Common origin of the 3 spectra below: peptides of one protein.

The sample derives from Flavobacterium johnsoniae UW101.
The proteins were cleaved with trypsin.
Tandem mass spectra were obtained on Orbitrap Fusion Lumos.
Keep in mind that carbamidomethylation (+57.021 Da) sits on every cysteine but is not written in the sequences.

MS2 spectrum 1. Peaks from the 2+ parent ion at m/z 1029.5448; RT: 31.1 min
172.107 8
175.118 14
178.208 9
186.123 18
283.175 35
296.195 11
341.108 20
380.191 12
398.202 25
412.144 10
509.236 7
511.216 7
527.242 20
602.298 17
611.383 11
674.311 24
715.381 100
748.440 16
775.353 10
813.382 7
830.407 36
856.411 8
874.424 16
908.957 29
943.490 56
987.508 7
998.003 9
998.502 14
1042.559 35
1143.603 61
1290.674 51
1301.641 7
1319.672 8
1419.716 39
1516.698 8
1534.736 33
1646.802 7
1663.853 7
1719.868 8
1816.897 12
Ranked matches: {"KLPGKDEFTVIDLGNNAAR": 0.99}
Assignments: 175.118: y1 | 186.123: internal-GK | 283.175: internal-PGK | 398.202: internal-PGKD | 527.242: internal-PGKDE | 602.298: y6 | 674.311: internal-PGKDEF | 715.381: y7 | 813.382: y8-NH3 | 830.407: y8 | 908.957: y17^2+ | 943.490: y9 | 1042.559: y10 | 1143.603: y11 | 1290.674: y12 | 1419.716: y13 | 1534.736: y14 | 1719.868: y16 | 1816.897: y17

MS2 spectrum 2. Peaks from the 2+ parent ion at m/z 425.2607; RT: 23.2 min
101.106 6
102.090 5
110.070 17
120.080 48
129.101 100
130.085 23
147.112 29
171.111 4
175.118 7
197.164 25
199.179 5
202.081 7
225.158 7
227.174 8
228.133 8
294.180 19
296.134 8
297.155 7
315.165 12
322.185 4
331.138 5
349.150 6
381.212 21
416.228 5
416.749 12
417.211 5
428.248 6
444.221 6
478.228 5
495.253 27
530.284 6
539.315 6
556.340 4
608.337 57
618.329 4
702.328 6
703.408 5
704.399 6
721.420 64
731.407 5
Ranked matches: {"KLLNSFK": 0.99}
Assignments: 101.106: a1 | 120.080: imm(F) | 129.101: y1-H2O | 130.085: y1-NH3 | 147.112: y1 | 199.179: internal-LL-CO | 202.081: internal-NS | 225.158: b2-NH3 | 227.174: internal-LL | 228.133: internal-LN | 294.180: y2 | 297.155: internal-LNS-H2O | 315.165: internal-LNS | 331.138: internal-NSF-H2O | 349.150: internal-NSF | 381.212: y3 | 416.749: precursor-NH3^2+ | 428.248: internal-LLNS | 478.228: y4-NH3 | 495.253: y4 | 539.315: b5-NH3 | 556.340: b5 | 608.337: y5 | 703.408: b6 | 704.399: y6-NH3 | 721.420: y6

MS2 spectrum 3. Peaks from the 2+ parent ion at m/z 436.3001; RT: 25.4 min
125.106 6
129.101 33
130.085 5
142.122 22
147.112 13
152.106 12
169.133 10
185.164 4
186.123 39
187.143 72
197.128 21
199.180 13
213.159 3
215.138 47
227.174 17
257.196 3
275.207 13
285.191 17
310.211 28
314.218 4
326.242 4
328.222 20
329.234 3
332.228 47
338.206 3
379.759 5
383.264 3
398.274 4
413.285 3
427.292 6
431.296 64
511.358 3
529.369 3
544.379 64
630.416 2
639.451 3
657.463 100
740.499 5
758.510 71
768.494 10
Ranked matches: {"LTLLVGKK": 0.99}
Assignments: 129.101: y1-H2O | 130.085: y1-NH3 | 147.112: y1 | 185.164: internal-LV-CO | 186.123: internal-GK | 187.143: a2 | 197.128: b2-H2O | 199.180: internal-LL-CO | 213.159: internal-LV | 215.138: b2 | 227.174: internal-LL | 257.196: y2-H2O | 275.207: y2 | 285.191: internal-VGK | 310.211: b3-H2O | 314.218: y3-H2O | 326.242: internal-LLV | 328.222: b3 | 329.234: y6^2+ | 332.228: y3 | 379.759: y7^2+ | 383.264: internal-LLVG | 398.274: internal-LVGK | 413.285: y4-H2O | 427.292: precursor-H2O^2+ | 431.296: y4 | 544.379: y5 | 657.463: y6 | 740.499: y7-H2O | 758.510: y7

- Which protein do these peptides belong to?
  Type III restriction enzyme, res subunit (Fjoh_2849, A5FG06).

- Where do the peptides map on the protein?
  KLLNSFK (148-154), KLPGKDEFTVIDLGNNAAR (341-359), LTLLVGKK (495-502).

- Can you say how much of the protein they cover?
  Residues covered: 34; residues in the protein: 512; coverage: 7%.